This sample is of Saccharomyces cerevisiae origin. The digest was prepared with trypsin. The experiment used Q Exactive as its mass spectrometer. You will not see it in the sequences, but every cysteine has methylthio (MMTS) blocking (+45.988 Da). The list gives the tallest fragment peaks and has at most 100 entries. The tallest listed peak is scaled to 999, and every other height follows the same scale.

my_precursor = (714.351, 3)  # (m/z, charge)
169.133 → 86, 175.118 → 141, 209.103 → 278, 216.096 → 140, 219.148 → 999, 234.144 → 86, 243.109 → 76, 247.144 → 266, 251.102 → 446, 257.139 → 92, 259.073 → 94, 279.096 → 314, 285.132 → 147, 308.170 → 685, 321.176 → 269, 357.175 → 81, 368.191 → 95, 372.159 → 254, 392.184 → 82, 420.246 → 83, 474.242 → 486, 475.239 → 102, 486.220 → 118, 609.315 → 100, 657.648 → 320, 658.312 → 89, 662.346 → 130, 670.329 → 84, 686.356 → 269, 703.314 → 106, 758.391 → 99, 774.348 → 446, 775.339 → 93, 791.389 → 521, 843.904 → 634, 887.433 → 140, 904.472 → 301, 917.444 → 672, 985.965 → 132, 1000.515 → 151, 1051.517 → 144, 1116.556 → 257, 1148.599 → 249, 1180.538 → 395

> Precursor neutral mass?
Using (m/z − 1.00728) × 3, the mass is 2140.031 Da.

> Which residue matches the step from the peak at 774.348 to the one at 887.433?
The step is 113.085; leucine or isoleucine (L/I) has residue mass 113.084 and matches it.

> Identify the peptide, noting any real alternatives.
VAHFSNDRVDIIANDQGNR (0.99)

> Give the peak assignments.
y1 175.118
b3 308.170
y4 474.242
y17^3+ 657.648
y6 703.314
y7 774.348
y14-H2O^2+ 791.389
y15^2+ 843.904
y8 887.433
y16^2+ 917.444
y17^2+ 985.965
y9 1000.515